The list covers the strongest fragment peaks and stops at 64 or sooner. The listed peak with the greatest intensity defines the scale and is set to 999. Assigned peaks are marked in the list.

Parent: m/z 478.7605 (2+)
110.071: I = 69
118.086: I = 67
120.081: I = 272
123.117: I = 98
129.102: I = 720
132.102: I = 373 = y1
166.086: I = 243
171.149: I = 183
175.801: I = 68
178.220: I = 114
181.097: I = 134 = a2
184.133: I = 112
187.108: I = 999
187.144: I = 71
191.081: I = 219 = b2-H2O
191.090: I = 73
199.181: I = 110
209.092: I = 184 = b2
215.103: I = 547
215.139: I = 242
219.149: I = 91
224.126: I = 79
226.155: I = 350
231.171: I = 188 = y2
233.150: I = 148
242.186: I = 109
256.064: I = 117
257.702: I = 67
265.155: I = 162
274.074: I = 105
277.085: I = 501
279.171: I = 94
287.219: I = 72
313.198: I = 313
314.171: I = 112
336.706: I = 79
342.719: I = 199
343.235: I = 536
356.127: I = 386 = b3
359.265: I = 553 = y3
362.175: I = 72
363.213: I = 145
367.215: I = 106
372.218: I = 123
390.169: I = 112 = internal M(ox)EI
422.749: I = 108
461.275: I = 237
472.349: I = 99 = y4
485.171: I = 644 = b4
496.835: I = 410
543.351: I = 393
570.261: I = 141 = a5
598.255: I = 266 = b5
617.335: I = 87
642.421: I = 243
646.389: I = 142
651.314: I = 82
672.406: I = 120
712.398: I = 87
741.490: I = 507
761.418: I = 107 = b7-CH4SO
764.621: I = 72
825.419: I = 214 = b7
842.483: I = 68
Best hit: (pyro)-QPM(ox)EIKVL
P(correct): 99%
Modifications: cyclisation to pyroglutamate on the N-terminus and oxidation on M3 | Chemical formula: C43H73N9O13S | Theoretical neutral mass: 955.5049 Da | Intensity explained: 26% | Bonds covered: 6 of 7 | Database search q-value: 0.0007 | Protein's organism: Homo sapiens | Neutral mass: 955.506 Da
Likely interfering peptide: DVVVSLPKV (2+), giving y1 = 118.086; b2 = 215.103; b3 = 314.171; y3 = 343.235; y5 = 543.351; y6 = 642.421; y7 = 741.490

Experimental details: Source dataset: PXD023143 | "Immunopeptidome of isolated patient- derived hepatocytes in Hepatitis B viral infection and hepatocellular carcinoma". Sampled organism(s): Homo sapiens. Experimental condition: extract: HLA-I bound peptides (immunoprecipitation). Sample preparation did not include digestion with a protease. Peptides were fragmented with HCD and the spectra were recorded on Orbitrap Fusion Lumos.